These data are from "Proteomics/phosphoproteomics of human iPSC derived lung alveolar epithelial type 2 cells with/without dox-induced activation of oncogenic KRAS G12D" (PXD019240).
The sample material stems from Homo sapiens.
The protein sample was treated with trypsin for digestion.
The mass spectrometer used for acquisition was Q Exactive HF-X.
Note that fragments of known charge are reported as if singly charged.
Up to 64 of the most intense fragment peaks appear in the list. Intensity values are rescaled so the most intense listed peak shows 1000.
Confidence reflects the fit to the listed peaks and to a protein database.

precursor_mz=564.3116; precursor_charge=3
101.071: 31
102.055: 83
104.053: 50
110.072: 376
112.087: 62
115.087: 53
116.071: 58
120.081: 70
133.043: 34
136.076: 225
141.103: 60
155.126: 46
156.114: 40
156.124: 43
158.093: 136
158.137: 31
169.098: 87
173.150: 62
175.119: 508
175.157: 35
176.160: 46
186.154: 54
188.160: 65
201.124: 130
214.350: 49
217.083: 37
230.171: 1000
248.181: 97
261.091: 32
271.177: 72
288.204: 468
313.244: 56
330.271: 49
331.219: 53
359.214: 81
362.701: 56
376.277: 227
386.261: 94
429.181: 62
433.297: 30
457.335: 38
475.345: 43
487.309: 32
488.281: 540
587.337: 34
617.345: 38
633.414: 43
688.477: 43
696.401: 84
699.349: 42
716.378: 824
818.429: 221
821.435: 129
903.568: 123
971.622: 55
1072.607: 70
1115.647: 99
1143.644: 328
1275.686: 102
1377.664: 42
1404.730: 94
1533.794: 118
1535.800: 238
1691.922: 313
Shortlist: {"[TMT6plex]-EK[TMT6plex]GSDPAMELR": 0.99}
Modified residues: a TMT 6/10/11-plex tag on the N-terminus and a TMT 6/10/11-plex tag on K2
Formula: C66[13C]8H125N17[15N]2O23S
Theoretical neutral mass: 1689.9126 Da
Precursor error: +0.2 ppm
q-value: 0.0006
Taxon: Homo sapiens
Observed mass: 1689.913 Da
Order not shown by the fragments: K2-D5, M8-E9
Marked peaks: y(1) = 175.119, y(2) = 288.204, y(6) = 716.378, b(1) = 359.214, b(5)²⁺ = 488.281, b(6) = 1072.607, b(7) = 1143.644, y(1)-NH3 = 158.093, y(2)-NH3 = 271.177, y(6)-NH3 = 699.349, a(1) = 331.219, a(2) = 688.477, a(7) = 1115.647, int PAME = 429.181, int K[TMT6plex]GSD = 617.345, E immonium = 102.055, M immonium = 104.053, R-NH3 immonium = 112.087, tag ion = 230.171